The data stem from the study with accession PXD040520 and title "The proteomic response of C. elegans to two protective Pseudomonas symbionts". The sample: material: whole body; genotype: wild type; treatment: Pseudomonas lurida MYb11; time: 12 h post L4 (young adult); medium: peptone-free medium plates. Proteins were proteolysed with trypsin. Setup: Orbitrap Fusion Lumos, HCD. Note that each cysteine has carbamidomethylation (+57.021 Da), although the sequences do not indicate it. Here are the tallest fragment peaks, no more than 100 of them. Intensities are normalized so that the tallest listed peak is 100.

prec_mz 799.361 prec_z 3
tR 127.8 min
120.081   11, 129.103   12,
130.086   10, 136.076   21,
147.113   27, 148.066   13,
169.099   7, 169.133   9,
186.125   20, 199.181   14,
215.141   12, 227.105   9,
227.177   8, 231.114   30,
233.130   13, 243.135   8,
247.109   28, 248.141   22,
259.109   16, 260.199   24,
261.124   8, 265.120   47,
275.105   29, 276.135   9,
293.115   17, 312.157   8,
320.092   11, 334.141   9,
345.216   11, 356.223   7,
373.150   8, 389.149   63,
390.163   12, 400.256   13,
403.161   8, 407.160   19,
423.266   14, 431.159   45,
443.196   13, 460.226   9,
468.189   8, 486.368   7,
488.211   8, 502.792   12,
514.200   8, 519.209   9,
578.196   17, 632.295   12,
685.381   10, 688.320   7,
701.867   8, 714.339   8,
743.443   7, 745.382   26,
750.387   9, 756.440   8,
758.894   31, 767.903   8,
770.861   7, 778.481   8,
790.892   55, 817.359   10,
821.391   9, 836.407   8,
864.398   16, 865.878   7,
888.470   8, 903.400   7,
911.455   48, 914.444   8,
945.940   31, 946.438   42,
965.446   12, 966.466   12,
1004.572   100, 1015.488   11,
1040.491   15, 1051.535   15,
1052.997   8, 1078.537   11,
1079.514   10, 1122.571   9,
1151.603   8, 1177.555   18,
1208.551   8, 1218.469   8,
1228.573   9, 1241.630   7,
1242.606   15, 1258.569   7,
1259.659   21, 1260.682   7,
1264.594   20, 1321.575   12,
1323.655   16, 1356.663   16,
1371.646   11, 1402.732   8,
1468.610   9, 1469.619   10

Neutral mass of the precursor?
The neutral mass is 2395.061 Da, from (m/z − 1.00728) × 3.

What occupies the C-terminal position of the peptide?
K, lysine.

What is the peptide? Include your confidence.
EYNVYSTFQSHEPEFDYLK (prob. 99%)

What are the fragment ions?
y1 = 147.113, y2 = 260.199, y3 = 423.266, y7 = 911.455, y8 = 1040.491, y9 = 1177.555, y10 = 1264.594, y14 2+ = 864.398, y15 2+ = 945.940, b2 = 293.115, b3 = 407.160, y1-H2O = 129.103, y1-NH3 = 130.086, y11-NH3 2+ = 688.320, b2-H2O = 275.105, b3-H2O = 389.149, b4-H2O = 488.211, b12-NH3 = 1468.610, a2 = 265.120, imm(F) = 120.081, imm(Y) = 136.076, y15 2+ M+1 = 946.438, b12-NH3 M+1 = 1469.619

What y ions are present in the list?
y1, y2, y3, y7, y8, y9, y10, y14 and y15.

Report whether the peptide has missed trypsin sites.
No site was missed.